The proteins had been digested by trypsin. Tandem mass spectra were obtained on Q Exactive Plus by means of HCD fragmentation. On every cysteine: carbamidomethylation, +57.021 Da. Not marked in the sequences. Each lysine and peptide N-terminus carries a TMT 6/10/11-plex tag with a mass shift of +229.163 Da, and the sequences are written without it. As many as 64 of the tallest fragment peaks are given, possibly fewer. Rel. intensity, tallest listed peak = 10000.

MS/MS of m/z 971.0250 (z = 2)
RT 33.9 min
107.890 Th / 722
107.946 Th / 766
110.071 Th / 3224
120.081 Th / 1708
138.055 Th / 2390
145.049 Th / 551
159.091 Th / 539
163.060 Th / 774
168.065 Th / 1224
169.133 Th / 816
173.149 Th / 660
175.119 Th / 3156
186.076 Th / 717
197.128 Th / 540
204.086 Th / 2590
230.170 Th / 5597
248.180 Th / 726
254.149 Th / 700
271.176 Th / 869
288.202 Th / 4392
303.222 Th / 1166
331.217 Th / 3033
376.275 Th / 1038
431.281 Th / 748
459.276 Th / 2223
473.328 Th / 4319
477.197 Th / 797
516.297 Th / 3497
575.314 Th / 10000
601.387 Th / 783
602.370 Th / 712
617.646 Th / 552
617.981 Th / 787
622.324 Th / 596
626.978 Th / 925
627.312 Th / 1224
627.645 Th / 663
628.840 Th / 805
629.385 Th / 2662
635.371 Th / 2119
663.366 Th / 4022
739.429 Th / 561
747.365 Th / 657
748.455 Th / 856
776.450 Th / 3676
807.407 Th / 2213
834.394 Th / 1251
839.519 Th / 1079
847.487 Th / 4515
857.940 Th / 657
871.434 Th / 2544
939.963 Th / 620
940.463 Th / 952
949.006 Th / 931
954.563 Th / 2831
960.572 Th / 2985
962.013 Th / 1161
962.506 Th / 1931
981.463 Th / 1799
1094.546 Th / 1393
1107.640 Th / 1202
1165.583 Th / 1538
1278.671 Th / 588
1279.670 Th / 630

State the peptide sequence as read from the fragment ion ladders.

For the precursor at m/z 971.0250 in charge state 2+, the neutral mass is 1940.035 Da.

Here is the y series, read from the C-terminus and starting from water plus a proton (19.018):
y1 175.119: +156.101 = R
y2 288.202: +113.083 = L/I
y(n) 575.314: +287.112 = a gap that fits T + W (order open)
y(n) 747.365: +172.051 = a gap that fits D + G (order open)
y(n) 834.394: +87.029 = S
y(n) 981.463: +147.069 = F
y(n) 1094.546: +113.083 = L/I
y(n) 1165.583: +71.037 = A
y(n) 1278.671: +113.088 = L/I
End of the y ladder to MH+: 662.37 = an unresolved gap

Stepping through the b ions from the N-terminus, beginning from a proton (1.007):
b1 331.217: +330.210 = T with the terminal +229.16
b2 459.276: +128.059 = Q
b3 516.297: +57.021 = G
b4 663.366: +147.069 = F
b5 776.450: +113.084 = L/I
b6 847.487: +71.037 = A
b7 960.572: +113.085 = L/I
b8 1107.640: +147.068 = F

These steps get as far as TQGFLALFS(172.051 Da)(287.112 Da)LR, leaving the gaps open. L is written for L/I.

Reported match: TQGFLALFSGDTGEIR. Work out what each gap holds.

GD accounts for the 172.051 gap (calc. 172.048).
TGE accounts for the 287.112 gap (calc. 287.112).
The peptide's calculated mass is 1940.021 Da.

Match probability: 90%
Explained peaks: 575.314 y5; 230.170 whole tag; 847.487 b6; 288.202 y2; 663.366 b4; 776.450 b5; 516.297 b3; 175.119 y1; 331.217 b1; 960.572 b7; 459.276 b2; 635.371 a4; 962.506 prec-NH3^2; 981.463 y9; 120.081 immonium F; 1165.583 y11; 1094.546 y10; 834.394 y8; 1107.640 b8; 303.222 a1; 962.013 prec-H2O^2; 271.176 y2-NH3; 748.455 a5; 431.281 a2; 747.365 y7; 1279.670 y12 M+1; 1278.671 y12